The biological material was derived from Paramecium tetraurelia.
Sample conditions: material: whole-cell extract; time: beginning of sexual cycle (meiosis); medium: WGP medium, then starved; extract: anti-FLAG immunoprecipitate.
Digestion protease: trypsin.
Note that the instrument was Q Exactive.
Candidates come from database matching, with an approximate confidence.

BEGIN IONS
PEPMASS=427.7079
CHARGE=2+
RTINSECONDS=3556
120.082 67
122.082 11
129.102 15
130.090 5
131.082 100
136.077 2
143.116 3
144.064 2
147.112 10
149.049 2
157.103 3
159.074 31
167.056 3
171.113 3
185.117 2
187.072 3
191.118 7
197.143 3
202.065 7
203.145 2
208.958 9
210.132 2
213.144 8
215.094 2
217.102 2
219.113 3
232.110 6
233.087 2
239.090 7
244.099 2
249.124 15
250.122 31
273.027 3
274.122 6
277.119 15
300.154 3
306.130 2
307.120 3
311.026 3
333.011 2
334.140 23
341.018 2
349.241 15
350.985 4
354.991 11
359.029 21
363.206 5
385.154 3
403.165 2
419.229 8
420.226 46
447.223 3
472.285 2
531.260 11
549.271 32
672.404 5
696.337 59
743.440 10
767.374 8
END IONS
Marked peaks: 147.112 is y1 +K, 250.122 is y2 +C, 363.206 is y3 +L, 420.226 is y4 +G, 549.271 is y5 +E, 696.337 is y6 +F, 767.374 is y7 +A, 159.074 is b2 +SA, 129.102 is y1-18, 232.110 is y2-18, 531.260 is y5-18, 131.082 is a2, 171.113 is int. GL, 187.072 is int. EG, 191.118 is int. AF-28, 217.102 is int. LC, 219.113 is int. AF, 249.124 is int. FE-28, 274.122 is int. GLC, 277.119 is int. FE, 300.154 is int. EGL, 334.140 is int. FEG, 403.165 is int. EGLC, 447.223 is int. FEGL, 120.082 is imm(F)
Interpretation: SAFEGLCK (confidence 0.99)
Mods: none | Chemical formula: C37H59N9O12S | Share of listed intensity explained: 75% | Backbone bonds with an ion: 7 of 7 | Neutral mass: 853.401 Da